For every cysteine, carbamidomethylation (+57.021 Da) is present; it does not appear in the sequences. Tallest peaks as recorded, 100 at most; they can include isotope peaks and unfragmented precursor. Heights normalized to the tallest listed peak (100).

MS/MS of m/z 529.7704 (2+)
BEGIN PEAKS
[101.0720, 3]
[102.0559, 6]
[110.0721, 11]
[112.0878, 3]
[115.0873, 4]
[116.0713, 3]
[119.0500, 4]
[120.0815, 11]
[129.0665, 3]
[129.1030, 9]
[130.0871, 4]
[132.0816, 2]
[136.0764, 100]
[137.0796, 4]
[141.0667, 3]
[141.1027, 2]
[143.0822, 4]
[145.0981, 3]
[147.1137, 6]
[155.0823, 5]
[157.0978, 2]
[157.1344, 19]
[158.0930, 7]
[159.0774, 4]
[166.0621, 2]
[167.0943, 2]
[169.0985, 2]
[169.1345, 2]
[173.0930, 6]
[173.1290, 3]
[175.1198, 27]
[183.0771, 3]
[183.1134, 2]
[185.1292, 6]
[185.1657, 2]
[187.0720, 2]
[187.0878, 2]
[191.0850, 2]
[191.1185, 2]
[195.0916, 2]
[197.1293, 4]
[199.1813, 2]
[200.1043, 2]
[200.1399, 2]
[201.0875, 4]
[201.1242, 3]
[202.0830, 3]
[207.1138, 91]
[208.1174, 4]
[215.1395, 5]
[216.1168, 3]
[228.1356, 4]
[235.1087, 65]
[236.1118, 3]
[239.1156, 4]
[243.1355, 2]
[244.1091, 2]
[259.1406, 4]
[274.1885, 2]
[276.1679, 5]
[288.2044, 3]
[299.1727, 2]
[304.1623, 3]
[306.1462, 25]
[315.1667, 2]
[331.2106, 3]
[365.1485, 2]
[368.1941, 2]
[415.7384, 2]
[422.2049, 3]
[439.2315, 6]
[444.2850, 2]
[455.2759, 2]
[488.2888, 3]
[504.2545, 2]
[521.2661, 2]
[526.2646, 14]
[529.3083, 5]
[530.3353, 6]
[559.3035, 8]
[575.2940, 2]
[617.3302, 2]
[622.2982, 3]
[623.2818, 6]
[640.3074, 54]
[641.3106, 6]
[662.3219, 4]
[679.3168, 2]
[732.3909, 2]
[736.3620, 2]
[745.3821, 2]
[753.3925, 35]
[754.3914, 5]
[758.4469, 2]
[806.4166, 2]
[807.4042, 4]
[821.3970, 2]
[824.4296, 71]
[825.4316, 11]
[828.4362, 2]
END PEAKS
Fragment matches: {"112.09": "immonium R-NH3", "136.08": "immonium Y", "137.08": "immonium Y+i", "157.13": "int. AI-CO", "158.09": "y(1)-NH3", "175.12": "y(1)", "185.13": "int. AI", "200.14": "int. IN-CO", "202.08": "int. NS", "207.11": "a(2)", "208.12": "a(2)+i", "228.14": "int. IN", "235.11": "b(2)", "236.11": "b(2)+i", "259.14": "y(2)-NH3", "276.17": "y(2)", "299.17": "int. AIN", "306.15": "b(3)", "315.17": "int. INS", "365.15": "int. NSY", "368.19": "y(6)-H2O²⁺", "422.20": "y(3)-NH3", "439.23": "y(3)", "526.26": "y(4)", "622.30": "y(5)-H2O", "623.28": "y(5)-NH3", "640.31": "y(5)", "641.31": "y(5)+i", "736.36": "y(6)-NH3", "753.39": "y(6)", "754.39": "y(6)+i", "806.42": "y(7)-H2O", "807.40": "y(7)-NH3", "824.43": "y(7)", "825.43": "y(7)+i"}
Interpretation: AYAINSYTR [99%]
Calculated mass: 1057.5193 Da; Bonds covered: 7 of 8; From protein: Acetyl-CoA acetyltransferase, mitochondrial (ACAT1, P24752); Location: 213-221; Organism: Homo sapiens; Observed mass: 1057.526 Da

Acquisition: Sampled organism(s): Homo sapiens. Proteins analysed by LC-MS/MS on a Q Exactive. The sample: method: Q Exactive, LC-MS/MS. Acquired with HCD fragmentation.